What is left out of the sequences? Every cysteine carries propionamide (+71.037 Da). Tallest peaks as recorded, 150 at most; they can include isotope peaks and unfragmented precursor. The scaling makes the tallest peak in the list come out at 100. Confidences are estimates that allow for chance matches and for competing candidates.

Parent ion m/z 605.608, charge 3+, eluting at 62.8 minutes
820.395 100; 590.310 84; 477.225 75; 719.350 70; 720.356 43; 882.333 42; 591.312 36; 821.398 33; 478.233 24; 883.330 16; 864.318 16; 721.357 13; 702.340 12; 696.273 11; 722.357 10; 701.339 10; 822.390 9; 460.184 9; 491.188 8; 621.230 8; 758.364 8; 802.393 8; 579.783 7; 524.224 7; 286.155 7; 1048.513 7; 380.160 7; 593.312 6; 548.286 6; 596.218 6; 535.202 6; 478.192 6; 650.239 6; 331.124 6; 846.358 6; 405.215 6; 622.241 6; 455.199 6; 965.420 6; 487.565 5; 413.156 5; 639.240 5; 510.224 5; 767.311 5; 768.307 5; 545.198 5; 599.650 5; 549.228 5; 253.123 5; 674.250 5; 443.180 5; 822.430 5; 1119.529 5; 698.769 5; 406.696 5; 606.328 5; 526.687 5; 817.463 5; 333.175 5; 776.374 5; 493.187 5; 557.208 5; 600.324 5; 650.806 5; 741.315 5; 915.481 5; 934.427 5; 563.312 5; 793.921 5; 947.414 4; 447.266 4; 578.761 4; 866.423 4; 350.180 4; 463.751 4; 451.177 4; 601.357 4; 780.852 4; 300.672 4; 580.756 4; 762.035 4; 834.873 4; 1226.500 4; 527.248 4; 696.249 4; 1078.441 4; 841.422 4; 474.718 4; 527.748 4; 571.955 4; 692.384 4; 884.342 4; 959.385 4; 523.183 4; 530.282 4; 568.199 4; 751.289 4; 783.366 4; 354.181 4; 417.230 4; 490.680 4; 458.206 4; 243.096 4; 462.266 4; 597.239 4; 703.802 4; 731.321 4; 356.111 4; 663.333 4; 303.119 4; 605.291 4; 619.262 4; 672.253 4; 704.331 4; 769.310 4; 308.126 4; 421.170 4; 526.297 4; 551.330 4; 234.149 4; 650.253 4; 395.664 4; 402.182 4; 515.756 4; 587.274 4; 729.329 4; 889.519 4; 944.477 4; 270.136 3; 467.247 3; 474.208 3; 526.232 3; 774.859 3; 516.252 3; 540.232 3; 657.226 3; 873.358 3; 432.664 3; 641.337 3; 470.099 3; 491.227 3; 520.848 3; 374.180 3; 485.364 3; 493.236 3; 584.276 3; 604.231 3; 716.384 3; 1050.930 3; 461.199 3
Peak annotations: 477.225 y3 +CQR, 590.310 y4 +I, 719.350 y5 +E, 820.395 y6 +T, 467.247 y7++ +L, 1048.513 y8 +D, 1119.529 y9 +A, 639.240 b6, 696.273 b7 +G, 767.311 b8 +A, 882.333 b9 +D, 286.155 y2-NH3, 701.339 y5-H2O, 702.340 y5-NH3, 802.393 y6-H2O, 915.481 y7-H2O, 515.756 y8-H2O++, 579.783 y10-H2O++, 783.366 y14-NH3++, 621.230 b6-H2O, 864.318 b9-H2O, 1078.441 b11-H2O, 331.124 int. SGAD, 421.170 int. TN[Deamidated]GF, 478.233 y3 13C, 591.312 y4 13C, 720.356 y5 13C, 721.357 y5 13C2, 722.357 y5 13C3, 821.398 y6 13C, 883.330 b9 13C
Suggested sequence: MTN[Deamidated]GFSGADLTEICQR (90%)
Modified residues: deamidation on N3
Cleavages seen: 8 of 15
Protein: Transitional endoplasmic reticulum ATPase (VCP, P55072)
Organism: Homo sapiens
Precursor neutral mass: 1813.802 Da
Order not fixed by the main ion series: M1-S6, C14-R16

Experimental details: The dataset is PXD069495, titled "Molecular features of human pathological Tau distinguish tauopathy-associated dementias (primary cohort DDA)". The sample material stems from Homo sapiens. Sample conditions: material: cerebral cortex; clinical group: Alzheimer disease; extract: sarkosyl-insoluble fraction. Digestion of the proteins employed trypsin. MS used: timsTOF Pro.